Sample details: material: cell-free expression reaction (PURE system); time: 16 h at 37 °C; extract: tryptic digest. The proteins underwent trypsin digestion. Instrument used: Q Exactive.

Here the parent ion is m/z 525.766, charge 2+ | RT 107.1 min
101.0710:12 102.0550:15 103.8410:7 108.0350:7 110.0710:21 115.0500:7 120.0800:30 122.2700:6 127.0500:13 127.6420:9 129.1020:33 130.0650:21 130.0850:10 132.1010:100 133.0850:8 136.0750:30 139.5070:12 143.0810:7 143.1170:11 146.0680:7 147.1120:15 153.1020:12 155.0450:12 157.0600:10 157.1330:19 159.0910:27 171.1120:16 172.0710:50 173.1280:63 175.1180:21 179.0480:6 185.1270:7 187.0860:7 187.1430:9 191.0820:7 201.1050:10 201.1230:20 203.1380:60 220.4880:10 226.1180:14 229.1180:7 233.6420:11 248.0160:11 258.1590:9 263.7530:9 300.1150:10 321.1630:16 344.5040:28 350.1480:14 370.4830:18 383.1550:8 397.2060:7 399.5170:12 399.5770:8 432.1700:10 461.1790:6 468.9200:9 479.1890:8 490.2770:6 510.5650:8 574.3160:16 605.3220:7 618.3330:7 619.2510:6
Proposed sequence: GNVEYWVAL (outside chance)
Measured neutral mass: 1049.517 Da
Annotated peaks: 102.0550 = Imm-E | 132.1010 = y1 | 136.0750 = Imm-Y | 155.0450 = b2-NH3 | 159.0910 = Imm-W | 172.0710 = b2 | 185.1270 = y2-H2O | 203.1380 = y2 | 383.1550 = b4-NH3 | 461.1790 = internal EYW-H2O | 479.1890 = internal EYW